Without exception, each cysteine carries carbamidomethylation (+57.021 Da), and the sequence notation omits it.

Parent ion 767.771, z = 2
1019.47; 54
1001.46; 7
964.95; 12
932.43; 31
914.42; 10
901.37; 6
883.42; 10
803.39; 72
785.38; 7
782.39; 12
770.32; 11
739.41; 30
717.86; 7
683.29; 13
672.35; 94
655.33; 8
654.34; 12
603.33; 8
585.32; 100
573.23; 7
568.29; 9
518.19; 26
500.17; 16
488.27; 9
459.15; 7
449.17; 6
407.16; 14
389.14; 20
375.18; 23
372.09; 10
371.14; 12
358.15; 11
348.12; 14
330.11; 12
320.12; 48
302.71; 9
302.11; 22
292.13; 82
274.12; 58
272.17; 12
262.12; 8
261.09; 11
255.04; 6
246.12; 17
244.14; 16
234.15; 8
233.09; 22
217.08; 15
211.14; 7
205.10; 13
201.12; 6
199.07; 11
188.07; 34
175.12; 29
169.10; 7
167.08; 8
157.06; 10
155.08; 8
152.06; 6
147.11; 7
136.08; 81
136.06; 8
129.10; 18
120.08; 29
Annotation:
- Y immonium, 136.08
- b2-H3PO4, 157.06
- y1, 175.12
- internal-SE-H2O, 199.07
- internal-PL, 211.14
- internal-SE, 217.08
- internal-EM-CO, 233.09
- y2-H3PO4, 244.14
- b2, 255.04
- internal-EM, 261.09
- b3-H3PO4, 320.12
- internal-SEM-H2O, 330.11
- internal-SEM, 348.12
- y3-H3PO4, 375.18
- b4-H3PO4, 407.16
- y4-H3PO4, 488.27
- y5-H3PO4, 585.32
- y6-H3PO4, 672.35
- y5, 683.29
- y6, 770.32
- y7-H3PO4, 803.39
- y7, 901.37
- y8-H3PO4, 932.43
- y9-H3PO4, 1019.47
Putative peptide: SS(+79.97)YSEMSPLMS(+79.97)R - likely; alternatively S(+79.97)SYSEMSPLMS(+79.97)R - long shot
Too few site-determining ions to place the modification firmly.
Protein: Nitrogen metabolite repression protein nmr (nmr, P23762) | Organism: Neurospora crassa | Neutral mass: 1533.527 Da

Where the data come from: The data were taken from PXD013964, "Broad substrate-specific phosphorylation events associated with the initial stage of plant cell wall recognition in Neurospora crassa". The sample was taken from Neurospora crassa. Experimental condition: strain: FGSC 2489; genotype: wild type; medium: Vogel's salts, pre-grown on 2% sucrose; treatment: D-xylose; dose: 2 mM; time: 2 minute; extract: IMAC phosphopeptide enrichment. The digestion used trypsin. Measurements were performed with Q Exactive as the instrument.